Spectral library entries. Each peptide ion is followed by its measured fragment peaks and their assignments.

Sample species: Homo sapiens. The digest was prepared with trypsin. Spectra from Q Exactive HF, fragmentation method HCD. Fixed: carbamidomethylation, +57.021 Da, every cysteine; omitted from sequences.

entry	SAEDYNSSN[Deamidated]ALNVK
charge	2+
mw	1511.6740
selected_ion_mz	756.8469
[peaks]
- 102.056 / 272 [imm(E)]
- 120.081 / 98
- 129.101 / 248 [y1-H2O]
- 130.085 / 219 [y1-NH3]
- 131.082 / 806 [a2]
- 136.076 / 472 [imm(Y)]
- 147.113 / 480 [y1]
- 159.077 / 999 [b2]
- 169.096 / 92
- 175.118 / 175
- 183.075 / 64 [int AE-H2O]
- 199.070 / 67
- 201.085 / 66 [int AE]
- 217.260 / 220
- 217.283 / 238
- 227.064 / 142 [int ED-H2O]
- 234.143 / 103
- 245.076 / 268 [int ED]
- 246.179 / 156 [y2]
- 251.101 / 148
- 278.113 / 139 [int YN]
- 288.119 / 318 [b3]
- 292.128 / 76
- 303.095 / 199
- 313.183 / 71
- 316.112 / 102 [int AED]
- 331.198 / 438
- 360.224 / 403 [y3]
- 385.135 / 118 [b4-H2O]
- 403.147 / 481 [b4]
- 406.156 / 84
- 459.152 / 82
- 473.304 / 194 [y4]
- 475.178 / 78
- 522.188 / 68
- 538.211 / 89
- 544.339 / 227 [y5]
- 659.367 / 216 [y6]
- 687.314 / 66
- 729.405 / 69
- 746.407 / 447 [y7]
- 747.379 / 176
- 747.847 / 161 [precursor-H2O^2+]
- 815.405 / 78
- 833.440 / 810 [y8]
- 834.430 / 219
- 923.439 / 71
- 930.444 / 214 [y9-NH3]
- 947.479 / 901 [y9]
- 1010.458 / 85
- 1066.468 / 81
- 1067.490 / 86
- 1093.506 / 92 [y10-NH3]
- 1110.547 / 442 [y10]
- 1111.535 / 268
- 1180.532 / 125
- 1181.541 / 589
- 1182.521 / 186
- 1208.524 / 108 [y11-NH3]
- 1225.577 / 411 [y11]
- 1247.579 / 86
- 1336.600 / 94 [y12-H2O]
- 1354.586 / 78 [y12]
- 1365.630 / 83
Confidence: 0.99

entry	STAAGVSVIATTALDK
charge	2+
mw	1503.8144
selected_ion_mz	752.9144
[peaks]
- 101.072 / 97
- 102.055 / 103
- 110.072 / 250
- 120.081 / 156
- 129.103 / 324 [y1-H2O]
- 130.066 / 143
- 136.076 / 467
- 143.082 / 116
- 147.113 / 173 [y1]
- 159.092 / 503
- 161.093 / 113 [a2]
- 170.060 / 138
- 171.077 / 274 [b2-H2O]
- 175.120 / 308
- 187.145 / 147
- 189.087 / 130 [b2]
- 201.124 / 110
- 215.140 / 93
- 217.136 / 296
- 217.160 / 310
- 217.188 / 85
- 228.133 / 86
- 242.113 / 565 [b3-H2O]
- 244.129 / 88 [y2-H2O]
- 260.125 / 315 [b3]
- 271.178 / 133
- 275.173 / 89
- 294.184 / 116
- 297.158 / 119
- 299.173 / 92 [int AAGV]
- 303.393 / 100
- 303.430 / 95
- 370.175 / 137 [b5-H2O]
- 375.228 / 81 [y3]
- 388.184 / 144 [b5]
- 395.232 / 206
- 442.229 / 100
- 460.237 / 80
- 469.243 / 128 [b6-H2O]
- 487.258 / 85 [b6]
- 547.312 / 127 [y5]
- 648.364 / 127 [y6]
- 666.367 / 149
- 719.399 / 241 [y7]
- 723.382 / 411
- 735.396 / 106
- 739.272 / 138
- 794.418 / 228
- 832.484 / 347 [y8]
- 876.420 / 192
- 881.445 / 111
- 902.327 / 92
- 922.483 / 87
- 931.552 / 198 [y9]
- 947.449 / 115
- 968.485 / 208
- 973.361 / 374
- 974.377 / 201
- 1018.578 / 999 [y10]
- 1097.537 / 89
- 1117.657 / 148 [y11]
- 1118.608 / 98
- 1174.666 / 393 [y12]
- 1245.718 / 109 [y13]
Confidence: 0.99

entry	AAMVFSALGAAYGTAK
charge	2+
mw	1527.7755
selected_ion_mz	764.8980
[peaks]
- 104.054 / 257 [imm(M)]
- 110.072 / 284
- 120.081 / 357 [imm(F)]
- 129.103 / 372 [y1-H2O]
- 130.087 / 336 [y1-NH3]
- 136.076 / 433 [imm(Y)]
- 138.055 / 181
- 147.113 / 197 [y1]
- 159.092 / 117
- 171.150 / 251
- 173.129 / 181
- 175.107 / 107
- 175.122 / 248
- 187.109 / 126
- 199.108 / 132
- 199.144 / 184
- 201.124 / 231 [y2-NH3]
- 203.103 / 129
- 204.088 / 136
- 212.104 / 137
- 227.102 / 145
- 229.101 / 104
- 233.165 / 142
- 261.160 / 178
- 274.123 / 348 [b3]
- 282.182 / 610
- 283.142 / 155
- 300.194 / 199
- 368.231 / 111
- 373.189 / 116 [b4]
- 390.166 / 103
- 539.282 / 129 [y5]
- 552.282 / 113
- 557.803 / 130
- 558.307 / 147
- 609.797 / 117
- 624.288 / 110
- 651.808 / 125
- 666.332 / 263
- 715.866 / 139
- 738.379 / 320 [y8]
- 745.400 / 157
- 851.475 / 149
- 860.430 / 162
- 908.617 / 130
- 913.490 / 143
- 914.506 / 147
- 922.497 / 102 [y10]
- 937.451 / 108
- 938.453 / 151
- 988.535 / 133
- 1009.532 / 228 [y11]
- 1085.527 / 137
- 1094.520 / 199
- 1103.547 / 148
- 1113.598 / 285
- 1114.597 / 917
- 1115.600 / 999
- 1131.485 / 137
- 1132.553 / 163
- 1156.600 / 275 [y12]
- 1165.553 / 156
- 1218.589 / 208
- 1331.673 / 244
Confidence: 0.99

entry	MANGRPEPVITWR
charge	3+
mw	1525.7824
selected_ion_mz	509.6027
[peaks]
- 102.056 / 99 [imm(E)]
- 104.053 / 781 [imm(M)]
- 110.072 / 323
- 120.081 / 264
- 129.103 / 225
- 130.069 / 200
- 133.032 / 195
- 136.076 / 236
- 147.113 / 126
- 150.059 / 961
- 157.134 / 121
- 159.091 / 110 [imm(W)]
- 175.091 / 372 [a2]
- 175.119 / 350 [y1]
- 183.113 / 113
- 183.150 / 232
- 187.108 / 145
- 199.180 / 126
- 201.124 / 284
- 203.085 / 133 [b2]
- 211.144 / 127
- 229.119 / 187
- 253.093 / 102
- 263.143 / 218
- 266.161 / 148
- 284.162 / 117
- 307.177 / 187
- 322.188 / 363
- 323.191 / 723
- 364.689 / 120
- 366.179 / 178
- 369.683 / 127
- 378.688 / 395
- 395.700 / 537
- 412.228 / 154
- 412.723 / 99
- 421.232 / 438
- 435.229 / 368
- 453.213 / 266
- 462.247 / 123 [y3]
- 488.285 / 147
- 494.273 / 130
- 500.746 / 111
- 528.257 / 229
- 575.333 / 211 [y4]
- 604.366 / 186
- 605.842 / 130 [y10^2+]
- 617.319 / 123
- 641.343 / 295
- 653.336 / 189
- 662.860 / 825 [y11^2+]
- 677.337 / 135
- 698.380 / 999 [y12^2+]
- 717.455 / 206
- 738.356 / 169
- 756.366 / 592
- 771.454 / 137 [y6]
- 790.394 / 247
- 808.385 / 308
- 830.530 / 111
- 869.450 / 227
- 905.417 / 149
- 921.465 / 131
- 997.544 / 145 [y8]
Confidence: 0.99

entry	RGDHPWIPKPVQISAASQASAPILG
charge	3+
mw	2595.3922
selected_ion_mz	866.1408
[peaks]
- 101.071 / 258 [imm(Q)]
- 110.072 / 145 [imm(H)]
- 120.081 / 253
- 129.103 / 192
- 133.043 / 286
- 136.076 / 393
- 147.113 / 163
- 159.092 / 188 [imm(W)]
- 175.119 / 134
- 183.150 / 868
- 189.124 / 300 [y2]
- 201.124 / 360
- 211.145 / 999
- 229.119 / 123
- 303.096 / 153
- 324.228 / 355 [int PIL]
- 329.155 / 276 [b3]
- 379.176 / 132
- 399.261 / 774 [y4]
- 466.217 / 321 [b4]
- 585.320 / 124
- 608.330 / 118
- 614.337 / 148
- 626.782 / 145
- 627.279 / 217
- 651.013 / 197
- 657.019 / 159
- 680.697 / 266
- 703.704 / 257
- 735.344 / 134
- 738.368 / 234
- 749.353 / 126 [b6]
- 804.372 / 112
- 834.432 / 168
- 842.460 / 202
- 848.416 / 120
- 849.424 / 145
- 862.432 / 698 [b7]
- 877.482 / 251 [b16^2+]
- 892.477 / 144
- 912.493 / 144 [b17-NH3^2+]
- 920.995 / 138 [b17^2+]
- 960.475 / 113
- 961.476 / 114
- 985.021 / 139 [b18^2+]
- 985.532 / 228 [y11]
- 988.471 / 132
- 989.478 / 151
- 1020.544 / 302 [b19^2+]
- 1055.057 / 301 [b20-H2O^2+]
- 1060.517 / 154
- 1064.069 / 221 [b20^2+]
- 1085.568 / 143
- 1090.577 / 599 [b21-H2O^2+]
- 1092.514 / 179
- 1099.583 / 903 [b21^2+]
- 1200.567 / 230
- 1204.645 / 111 [b23^2+]
- 1205.151 / 255 [b23^2+ M+1]
- 1252.551 / 278
- 1253.557 / 453
- 1317.644 / 116
- 1336.741 / 182
- 1366.642 / 113
Confidence: 0.99